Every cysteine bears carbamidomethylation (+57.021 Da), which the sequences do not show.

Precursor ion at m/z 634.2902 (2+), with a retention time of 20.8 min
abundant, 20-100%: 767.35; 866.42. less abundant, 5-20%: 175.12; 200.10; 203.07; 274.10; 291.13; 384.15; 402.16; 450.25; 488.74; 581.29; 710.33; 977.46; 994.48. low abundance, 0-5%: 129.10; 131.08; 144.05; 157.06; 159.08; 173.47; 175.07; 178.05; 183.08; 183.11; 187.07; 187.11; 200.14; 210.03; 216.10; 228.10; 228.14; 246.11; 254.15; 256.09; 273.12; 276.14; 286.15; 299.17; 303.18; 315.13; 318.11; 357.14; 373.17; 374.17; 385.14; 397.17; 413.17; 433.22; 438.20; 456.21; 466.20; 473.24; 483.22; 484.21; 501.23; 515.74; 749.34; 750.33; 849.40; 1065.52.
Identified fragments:
  175.12 y1 +R
  303.18 y2 +Q
  450.25 y3 +F
  581.29 y4 +M
  710.33 y5 +E
  767.35 y6 +G
  866.42 y7 +V
  994.48 y8 +Q
  1065.52 y9 +A
  203.07 b2 +SD
  274.10 b3 +A
  402.16 b4 +Q
  501.23 b5 +V
  286.15 y2-NH3
  433.22 y3-NH3
  749.34 y6-H2O
  750.33 y6-NH3
  849.40 y7-NH3
  977.46 y8-NH3
  488.74 y8-H2O(2+)
  256.09 b3-H2O
  384.15 b4-H2O
  385.14 b4-NH3
  483.22 b5-H2O
  484.21 b5-NH3
  175.07 a2
  246.11 a3
  374.17 a4
  473.24 a5
  159.08 internal-DA-CO
  187.07 internal-DA
  200.10 internal-AQ
  200.14 internal-QV-CO
  228.14 internal-QV
  276.14 internal-FQ
  299.17 internal-AQV
  315.13 internal-DAQ
  318.11 internal-GEM
Match: SDAQVGEMFQR
Certainty: 0.99
Molecular formula: C52H82N16O19S | Protein: Hemerythrin HHE cation binding domain protein (KsCSTR_40340, Q1Q7N9) | Taxon: Kuenenia stuttgartiensis | Peptide ends: one end was not made by the enzyme | Order not fixed by the main ion series: S1-D2

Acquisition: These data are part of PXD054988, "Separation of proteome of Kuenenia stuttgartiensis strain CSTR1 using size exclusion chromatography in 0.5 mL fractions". The sample is from Candidatus Kuenenia stuttgartensis. The peptides come from proteins digested with trypsin. Recorded with HCD fragmentation (instrument: Orbitrap Fusion).